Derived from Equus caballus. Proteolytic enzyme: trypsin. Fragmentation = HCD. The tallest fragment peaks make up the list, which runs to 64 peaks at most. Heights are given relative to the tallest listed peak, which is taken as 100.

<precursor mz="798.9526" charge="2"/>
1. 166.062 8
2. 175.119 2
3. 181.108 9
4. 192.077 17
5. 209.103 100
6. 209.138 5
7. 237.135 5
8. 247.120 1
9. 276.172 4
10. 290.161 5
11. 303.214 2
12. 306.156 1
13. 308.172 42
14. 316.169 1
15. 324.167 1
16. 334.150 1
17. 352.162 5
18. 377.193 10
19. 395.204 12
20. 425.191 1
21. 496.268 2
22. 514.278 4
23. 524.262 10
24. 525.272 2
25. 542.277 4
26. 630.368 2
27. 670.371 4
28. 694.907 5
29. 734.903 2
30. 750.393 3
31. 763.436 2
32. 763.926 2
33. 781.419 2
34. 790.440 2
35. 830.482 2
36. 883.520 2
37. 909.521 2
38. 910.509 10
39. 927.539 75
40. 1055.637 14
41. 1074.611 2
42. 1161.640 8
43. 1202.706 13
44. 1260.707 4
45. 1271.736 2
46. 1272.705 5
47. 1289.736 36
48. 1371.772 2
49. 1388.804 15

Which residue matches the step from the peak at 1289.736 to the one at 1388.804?
It works out to 99.068, which fits valine (V) (residue mass 99.068).

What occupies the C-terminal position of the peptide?
Lysine, written K.

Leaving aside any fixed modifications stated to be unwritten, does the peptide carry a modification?
None.

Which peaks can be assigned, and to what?
m/z 303.214: y2
m/z 630.368: y5
m/z 830.482: y7
m/z 927.539: y8
m/z 1055.637: y9
m/z 1202.706: y10
m/z 1289.736: y11
m/z 1388.804: y12
m/z 694.907: y12(2+)
m/z 763.436: y13(2+)
m/z 209.103: b2
m/z 308.172: b3
m/z 395.204: b4
m/z 542.277: b5
m/z 670.371: b6
m/z 909.521: y8-H2O
m/z 910.509: y8-NH3
m/z 1271.736: y11-H2O
m/z 1272.705: y11-NH3
m/z 1371.772: y12-NH3
m/z 290.161: b3-H2O
m/z 377.193: b4-H2O
m/z 524.262: b5-H2O
m/z 750.393: b7-NH3
m/z 181.108: a2
m/z 514.278: a5
m/z 790.440: p-NH3(2+)
m/z 209.138: int HV-CO
m/z 237.135: int HV
m/z 276.172: int FK
m/z 306.156: int HVS-H2O
m/z 324.167: int HVS

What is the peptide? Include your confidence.
AHVSFKPTVAQQRK
Est. probability: 99%

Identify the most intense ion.
The peak at m/z 209.103 belongs to b2, i.e. the first 2 residues (AH), charge 1+.

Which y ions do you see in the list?
y2, y5, y7, y8, y9, y10, y11, y12 and y13.

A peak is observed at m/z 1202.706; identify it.
The peak at m/z 1202.706 belongs to y10, i.e. the last 10 residues (FKPTVAQQRK), charge 1+.